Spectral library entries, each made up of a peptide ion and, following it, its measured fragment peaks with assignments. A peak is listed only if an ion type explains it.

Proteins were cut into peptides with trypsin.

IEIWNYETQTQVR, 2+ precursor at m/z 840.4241
136.0755 13 immonium Y
159.0905 27 immonium W
215.1386 23 a2
230.1120 6 internal-TQ
243.1343 72 b2
356.2176 19 b3
503.2855 14 y4
542.2902 7 b4
639.3096 8 b5-NH3
656.3332 7 b5
732.4012 41 y6
861.4435 64 y7
1024.5059 63 y8
1121.5182 17 y9-NH3
1138.5475 100 y9
1307.6031 9 y10-NH3
1324.6305 68 y10
1419.6835 7 y11-H2O
1437.7103 15 y11
Assignment confidence: firm, 99%